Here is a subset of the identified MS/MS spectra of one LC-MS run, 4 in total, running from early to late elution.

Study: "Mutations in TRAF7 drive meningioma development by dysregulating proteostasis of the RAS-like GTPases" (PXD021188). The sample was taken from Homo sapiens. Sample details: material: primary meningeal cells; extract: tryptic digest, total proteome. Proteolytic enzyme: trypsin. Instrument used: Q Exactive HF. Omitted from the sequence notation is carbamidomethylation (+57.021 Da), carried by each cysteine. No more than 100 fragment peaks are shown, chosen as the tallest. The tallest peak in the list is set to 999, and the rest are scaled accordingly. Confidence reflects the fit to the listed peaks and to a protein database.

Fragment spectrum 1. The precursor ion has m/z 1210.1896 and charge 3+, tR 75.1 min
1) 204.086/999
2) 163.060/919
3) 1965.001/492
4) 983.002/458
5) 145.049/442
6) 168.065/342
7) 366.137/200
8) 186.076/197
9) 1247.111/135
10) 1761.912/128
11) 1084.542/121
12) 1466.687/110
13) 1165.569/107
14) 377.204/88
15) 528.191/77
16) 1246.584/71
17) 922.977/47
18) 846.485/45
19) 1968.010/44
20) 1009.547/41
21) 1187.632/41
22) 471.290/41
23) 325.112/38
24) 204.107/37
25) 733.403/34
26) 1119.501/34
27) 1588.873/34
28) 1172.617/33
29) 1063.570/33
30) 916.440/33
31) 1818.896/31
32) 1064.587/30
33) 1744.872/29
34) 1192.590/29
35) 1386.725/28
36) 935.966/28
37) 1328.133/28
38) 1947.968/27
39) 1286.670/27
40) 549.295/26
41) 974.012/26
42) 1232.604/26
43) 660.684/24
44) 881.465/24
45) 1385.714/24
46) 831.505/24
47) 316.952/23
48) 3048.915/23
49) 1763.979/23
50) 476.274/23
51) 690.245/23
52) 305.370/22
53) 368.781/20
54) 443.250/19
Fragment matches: 377.204 y3 +TEK | 476.274 y4 +V | 916.440 y7 +YYN | 733.403 b7 | 846.485 b8 +L | 1009.547 b9 +Y | 1172.617 b10 +Y | 1286.670 b11 +N | 1385.714 b12 +V | 168.065 HexNAc-2H2O oxonium | 186.076 HexNAc-H2O oxonium | 204.086 HexNAc oxonium | 366.137 HexHexNAc oxonium | 528.191 Hex2HexNAc oxonium | 881.465 Y0(2+) | 983.002 Y1(2+) | 1084.542 Y2(2+) | 1165.569 Y3(2+) | 1246.584 Y4(2+) | 1761.912 Y0 | 1965.001 Y1 | 1386.725 b12+i
Best match: VPLQSAHLYYN(+1864.63)VTEK isolated at M+2, 90%

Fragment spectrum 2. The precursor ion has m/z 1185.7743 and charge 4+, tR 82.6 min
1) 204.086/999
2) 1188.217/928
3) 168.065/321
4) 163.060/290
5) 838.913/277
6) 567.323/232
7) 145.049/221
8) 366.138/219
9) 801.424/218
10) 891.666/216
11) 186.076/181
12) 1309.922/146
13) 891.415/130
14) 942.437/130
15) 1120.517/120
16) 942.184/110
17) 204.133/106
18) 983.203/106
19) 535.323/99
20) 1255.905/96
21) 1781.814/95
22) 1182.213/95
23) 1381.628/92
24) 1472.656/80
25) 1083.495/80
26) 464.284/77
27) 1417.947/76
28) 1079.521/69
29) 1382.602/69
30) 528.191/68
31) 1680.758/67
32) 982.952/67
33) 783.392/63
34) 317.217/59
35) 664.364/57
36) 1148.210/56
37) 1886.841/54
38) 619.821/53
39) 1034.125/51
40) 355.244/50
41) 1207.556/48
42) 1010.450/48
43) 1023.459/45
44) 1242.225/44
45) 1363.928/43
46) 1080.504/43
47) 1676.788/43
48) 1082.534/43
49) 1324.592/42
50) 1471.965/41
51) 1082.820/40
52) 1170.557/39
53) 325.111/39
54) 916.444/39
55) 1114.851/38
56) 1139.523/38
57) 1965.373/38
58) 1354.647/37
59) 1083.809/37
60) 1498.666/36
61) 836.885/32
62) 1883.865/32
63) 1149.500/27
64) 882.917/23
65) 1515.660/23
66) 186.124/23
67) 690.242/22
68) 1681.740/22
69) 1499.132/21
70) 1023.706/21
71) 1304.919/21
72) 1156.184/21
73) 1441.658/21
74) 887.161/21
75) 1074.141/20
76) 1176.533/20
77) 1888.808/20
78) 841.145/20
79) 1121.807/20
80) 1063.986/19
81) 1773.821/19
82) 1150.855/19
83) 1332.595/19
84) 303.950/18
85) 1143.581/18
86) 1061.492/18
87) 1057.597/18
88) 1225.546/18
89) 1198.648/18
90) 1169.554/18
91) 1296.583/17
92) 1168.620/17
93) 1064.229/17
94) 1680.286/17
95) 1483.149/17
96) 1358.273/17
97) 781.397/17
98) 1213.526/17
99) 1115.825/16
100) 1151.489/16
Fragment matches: 204.133 y2 +GK | 317.217 y3 +L | 464.284 y4 +F | 535.323 y5 +A | 664.364 y6 +E | 801.424 y7 +H | 916.444 y8 +D | 1079.521 y9 +Y | 1207.556 y10 +Q | 1354.647 y11 +F | 1441.658 y12 +S | 1061.492 y18(2+) | 1139.523 y19(2+) +R | 355.244 b3 +VVR | 567.323 b5 +PD | 783.392 b7 +SE | 1082.534 b10 +LGE | 619.821 b11(2+) +R | 781.397 b14(2+) +PPE | 838.913 b15(2+) +D | 942.437 b24(3+) | 186.124 y2-H2O | 1773.821 b16-NH3 | 168.065 HexNAc-2H2O oxonium | 186.076 HexNAc-H2O oxonium | 204.086 HexNAc oxonium | 366.138 HexHexNAc oxonium | 528.191 Hex2HexNAc oxonium | 891.415 Y1(4+) | 942.184 Y2(4+) | 1120.517 Y0(3+) | 1188.217 Y1(3+) | 1255.905 Y2(3+) | 1309.922 Y3(3+) | 1417.947 Y5(3+) | 1680.286 Y0(2+) | 1781.814 Y1(2+) | 891.666 Y1(4+)+i
Best match: VVRPDSELGERPPEDN(+1378.48)QSFQYDHEAFLGK isolated at M+2, 90%

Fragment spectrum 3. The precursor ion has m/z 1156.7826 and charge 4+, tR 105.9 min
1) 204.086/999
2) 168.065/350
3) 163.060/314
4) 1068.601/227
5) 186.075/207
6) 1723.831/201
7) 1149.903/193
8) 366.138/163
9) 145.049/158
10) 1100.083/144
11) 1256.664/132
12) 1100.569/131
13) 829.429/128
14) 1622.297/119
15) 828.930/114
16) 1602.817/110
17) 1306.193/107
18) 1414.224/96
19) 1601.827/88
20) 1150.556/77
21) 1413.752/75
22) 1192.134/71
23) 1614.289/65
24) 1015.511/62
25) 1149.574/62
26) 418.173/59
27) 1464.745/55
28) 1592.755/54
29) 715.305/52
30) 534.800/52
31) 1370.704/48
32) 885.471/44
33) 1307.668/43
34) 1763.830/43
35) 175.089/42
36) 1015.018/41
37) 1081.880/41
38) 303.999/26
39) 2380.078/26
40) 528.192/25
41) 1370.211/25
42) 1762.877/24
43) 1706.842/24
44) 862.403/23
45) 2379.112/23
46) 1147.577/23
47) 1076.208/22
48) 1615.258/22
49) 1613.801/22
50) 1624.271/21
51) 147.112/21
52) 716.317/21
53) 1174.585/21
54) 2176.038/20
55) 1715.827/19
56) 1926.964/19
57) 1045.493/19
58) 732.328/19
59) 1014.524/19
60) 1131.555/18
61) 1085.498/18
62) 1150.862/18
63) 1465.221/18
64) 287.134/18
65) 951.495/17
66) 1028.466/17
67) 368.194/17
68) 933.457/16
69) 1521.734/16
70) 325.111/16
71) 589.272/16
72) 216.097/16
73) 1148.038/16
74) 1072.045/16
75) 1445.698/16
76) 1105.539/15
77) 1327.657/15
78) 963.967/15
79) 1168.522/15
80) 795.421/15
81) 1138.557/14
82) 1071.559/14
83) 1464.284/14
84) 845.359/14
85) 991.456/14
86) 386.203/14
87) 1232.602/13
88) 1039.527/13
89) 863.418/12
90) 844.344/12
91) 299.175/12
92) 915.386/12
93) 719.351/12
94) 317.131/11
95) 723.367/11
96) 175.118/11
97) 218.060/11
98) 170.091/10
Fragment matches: 147.112 y1 +K | 1068.601 y9 | 534.800 y9(2+) | 828.930 y14(2+) | 885.471 y15(2+) +L | 1015.018 y17(2+) +QM | 1071.559 y18(2+) +I | 1100.083 y19(2+) +G | 1192.134 y21(2+) +AL | 1256.664 y22(2+) +E | 1306.193 y23(2+) +V | 1370.211 y24(2+) +Q | 1413.752 y25(2+) +S | 1464.284 y26(2+) +T | 1014.524 y27(3+) +N | 317.131 b3 +AMN | 418.173 b4 +T | 732.328 b7 +SQV | 1045.493 b10 +EAL | 2176.038 b20 | 715.305 b7-NH3 | 844.344 b8-NH3 | 915.386 b9-NH3 | 1028.466 b10-NH3 | 1085.498 b11-NH3 | 1723.831 b17-H2O | 175.089 a2 | 168.065 HexNAc-2H2O oxonium | 186.075 HexNAc-H2O oxonium | 204.086 HexNAc oxonium | 366.138 HexHexNAc oxonium | 528.192 Hex2HexNAc oxonium | 1081.880 Y0(3+) | 1149.574 Y1(3+) | 1622.297 Y0(2+) | 216.097 internal NT | 589.272 internal PGYRD | 829.429 y14(2+)+i | 1149.903 Y1(3+)+i | 1370.704 y24(2+)+i
Best match: AMN(+1378.48)TSQVEALGIQMLPGYRDPYHGRPLTK isolated at M+2, 90%

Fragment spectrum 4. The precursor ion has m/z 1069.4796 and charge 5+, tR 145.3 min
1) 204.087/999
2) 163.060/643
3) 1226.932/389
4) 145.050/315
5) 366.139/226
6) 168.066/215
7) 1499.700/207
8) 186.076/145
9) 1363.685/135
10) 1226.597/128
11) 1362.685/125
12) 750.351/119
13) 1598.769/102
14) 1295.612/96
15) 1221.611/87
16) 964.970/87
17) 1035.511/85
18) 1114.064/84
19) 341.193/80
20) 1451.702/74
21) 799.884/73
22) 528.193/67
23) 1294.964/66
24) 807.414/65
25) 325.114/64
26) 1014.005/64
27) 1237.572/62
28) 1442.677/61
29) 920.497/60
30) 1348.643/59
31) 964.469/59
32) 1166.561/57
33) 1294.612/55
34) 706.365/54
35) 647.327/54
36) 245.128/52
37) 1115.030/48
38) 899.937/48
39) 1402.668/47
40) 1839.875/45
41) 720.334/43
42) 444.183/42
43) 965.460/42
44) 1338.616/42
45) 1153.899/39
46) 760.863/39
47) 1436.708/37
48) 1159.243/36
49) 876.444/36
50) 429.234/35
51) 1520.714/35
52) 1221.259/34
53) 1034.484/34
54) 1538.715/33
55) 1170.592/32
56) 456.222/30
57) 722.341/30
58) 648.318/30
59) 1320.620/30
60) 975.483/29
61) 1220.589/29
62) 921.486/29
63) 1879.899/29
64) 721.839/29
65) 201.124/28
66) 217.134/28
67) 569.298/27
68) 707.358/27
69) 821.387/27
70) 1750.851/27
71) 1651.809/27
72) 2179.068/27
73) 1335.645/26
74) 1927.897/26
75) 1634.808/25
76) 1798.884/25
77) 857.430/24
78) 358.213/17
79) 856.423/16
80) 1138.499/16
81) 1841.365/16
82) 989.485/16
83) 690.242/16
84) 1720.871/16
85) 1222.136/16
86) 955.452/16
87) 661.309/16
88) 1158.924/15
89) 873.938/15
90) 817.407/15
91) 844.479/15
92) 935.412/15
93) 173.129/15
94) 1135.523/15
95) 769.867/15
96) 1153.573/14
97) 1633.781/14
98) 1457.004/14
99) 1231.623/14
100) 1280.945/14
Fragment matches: 341.193 y3 +GHK | 456.222 y4 +D | 569.298 y5 +L | 706.365 y6 +H | 807.414 y7 +T | 920.497 y8 +I | 1035.511 y9 +D | 1166.561 y10 +M | 1295.612 y11 +E | 648.318 y11(2+) | 1442.677 y12 +F | 721.839 y12(2+) | 1499.700 y13 +G | 750.351 y13(2+) | 1598.769 y14 +V | 799.884 y14(2+) | 856.423 y15(2+) +L | 1798.884 y16 +S | 899.937 y16(2+) | 1927.897 y17 +E | 964.469 y17(2+) | 1014.005 y18(2+) +V | 1114.064 y20(2+) +SL | 1170.592 y21(2+) +I | 444.183 b4 | 720.334 b6 +LY | 821.387 b7 +T | 935.412 b8 +N | 1034.484 b9 +V | 1135.523 b10 +T | 1335.645 b12 +IS | 1220.589 b22(2+) | 955.452 y17-H2O(2+) | 873.938 b16-NH3(2+) | 168.066 HexNAc-2H2O oxonium | 186.076 HexNAc-H2O oxonium | 204.087 HexNAc oxonium | 366.139 HexHexNAc oxonium | 528.193 Hex2HexNAc oxonium | 1158.924 Y0(3+) | 1226.597 Y1(3+) | 173.129 internal VT-CO | 201.124 internal VT | 429.234 internal SLVE | 722.341 y12(2+)+i | 964.970 y17(2+)+i | 1226.932 Y1(3+)+i
Best match: RGDDLYTNVTISLVESLVGFEMDITHLDGHK plus an N-glycan near 1867 Da; its composition is open, taking the precursor as the M+2 isotope peak, 90%